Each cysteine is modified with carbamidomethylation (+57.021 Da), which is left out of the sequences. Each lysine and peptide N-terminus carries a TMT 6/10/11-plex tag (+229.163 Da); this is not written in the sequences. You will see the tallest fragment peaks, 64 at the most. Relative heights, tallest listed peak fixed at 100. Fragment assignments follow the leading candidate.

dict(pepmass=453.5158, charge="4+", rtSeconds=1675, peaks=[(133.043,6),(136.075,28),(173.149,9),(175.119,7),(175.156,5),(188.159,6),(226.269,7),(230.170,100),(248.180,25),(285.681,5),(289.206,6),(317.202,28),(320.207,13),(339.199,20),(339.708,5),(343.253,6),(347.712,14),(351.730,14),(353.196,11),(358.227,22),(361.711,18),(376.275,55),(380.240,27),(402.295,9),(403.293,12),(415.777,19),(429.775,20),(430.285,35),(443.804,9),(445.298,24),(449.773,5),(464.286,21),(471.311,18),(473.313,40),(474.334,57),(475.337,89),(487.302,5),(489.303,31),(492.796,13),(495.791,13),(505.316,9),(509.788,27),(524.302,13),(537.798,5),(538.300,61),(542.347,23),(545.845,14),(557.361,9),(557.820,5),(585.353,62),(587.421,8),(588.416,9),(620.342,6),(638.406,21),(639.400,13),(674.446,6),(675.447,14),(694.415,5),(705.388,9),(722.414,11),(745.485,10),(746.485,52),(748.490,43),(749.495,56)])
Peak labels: y1 376.28 | y2 445.30 | y3 542.35 | y4 639.40 | y4 2+ 320.21 | b1 587.42 | b2 2+ 351.73 | b3 2+ 380.24 | b4 2+ 429.78 | b5 2+ 509.79 | b6 2+ 538.30 | immonium C(cam) 133.04 | cleaved tag 230.17
Call: KDGVCGPPPS[Dehydrated]K
Chance of being right: 90%
Chemical formula: C72[13C]12H138N17[15N]3O21S
Monoisotopic mass: 1810.0380 Da
Share of listed intensity explained: 29%
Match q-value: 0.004
From protein: RNA cytosine C(5)-methyltransferase NSUN2 (NSUN2, Q08J23)
Position in protein: 498-508
Protein's organism: Homo sapiens
Residues the ladder does not order: none

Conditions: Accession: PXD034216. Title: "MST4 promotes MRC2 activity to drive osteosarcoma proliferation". The sample under study is from Homo sapiens. Sample conditions: strain: SaOS-2; material: osteosarcoma cells; tmt mix: MST4 overexpression and empty vector control, three replicates each. Digestion enzyme: trypsin. Instrument: Orbitrap Fusion; fragmentation: HCD.